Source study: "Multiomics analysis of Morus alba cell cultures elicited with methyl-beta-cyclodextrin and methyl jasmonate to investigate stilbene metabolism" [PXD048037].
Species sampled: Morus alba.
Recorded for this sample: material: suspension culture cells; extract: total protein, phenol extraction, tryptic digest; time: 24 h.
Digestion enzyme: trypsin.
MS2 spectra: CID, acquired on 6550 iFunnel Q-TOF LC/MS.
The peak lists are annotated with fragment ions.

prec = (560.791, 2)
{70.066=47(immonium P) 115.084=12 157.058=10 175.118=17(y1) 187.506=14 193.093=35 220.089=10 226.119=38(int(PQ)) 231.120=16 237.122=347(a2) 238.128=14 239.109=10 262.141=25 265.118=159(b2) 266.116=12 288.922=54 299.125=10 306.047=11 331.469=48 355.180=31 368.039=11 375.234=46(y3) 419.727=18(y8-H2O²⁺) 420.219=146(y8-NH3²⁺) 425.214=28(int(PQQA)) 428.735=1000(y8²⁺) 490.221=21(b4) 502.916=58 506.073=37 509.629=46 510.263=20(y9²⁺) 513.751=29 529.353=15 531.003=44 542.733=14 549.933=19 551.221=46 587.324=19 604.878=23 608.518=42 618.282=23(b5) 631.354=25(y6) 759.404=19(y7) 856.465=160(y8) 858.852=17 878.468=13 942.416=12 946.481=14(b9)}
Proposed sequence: TYPQQAGTVR - firm
Monoisotopic mass: 1119.5673 Da | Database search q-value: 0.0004 | Source protein: Eukaryotic translation initiation factor 5A (L484_015229, W9S2P4) | Order not fixed by the main ion series: A6-G7, T8-V9